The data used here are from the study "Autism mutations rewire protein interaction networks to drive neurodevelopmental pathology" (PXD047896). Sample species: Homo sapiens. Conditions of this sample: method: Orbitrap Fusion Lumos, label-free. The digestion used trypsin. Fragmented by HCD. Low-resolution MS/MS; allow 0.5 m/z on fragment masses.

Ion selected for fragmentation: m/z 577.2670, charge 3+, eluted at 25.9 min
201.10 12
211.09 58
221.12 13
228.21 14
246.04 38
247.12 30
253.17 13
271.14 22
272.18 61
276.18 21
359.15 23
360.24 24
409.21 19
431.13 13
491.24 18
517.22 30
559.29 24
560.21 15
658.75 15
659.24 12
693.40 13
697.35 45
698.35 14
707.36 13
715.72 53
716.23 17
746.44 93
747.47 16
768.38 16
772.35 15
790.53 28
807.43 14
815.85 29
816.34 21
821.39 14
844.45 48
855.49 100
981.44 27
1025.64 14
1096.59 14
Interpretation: VSINGYDHFC[+57.0215]QHPR, probability 99%
Formula: C75H108N24O22S; Precursor mass error: +0.1 ppm; Species: Homo sapiens; Precursor neutral mass: 1728.779 Da
Fragment annotation: 272.18 [y2] | 409.21 [y3] | 491.24 [y7(2+)] | 517.22 [b9(2+)] | 658.75 [y10(2+)] | 697.35 [y5] | 698.35 [y5 iso1] | 715.72 [y11(2+)] | 772.35 [y12(2+)] | 815.85 [y13(2+)] | 844.45 [y6] | 981.44 [y7] | 1096.59 [y8]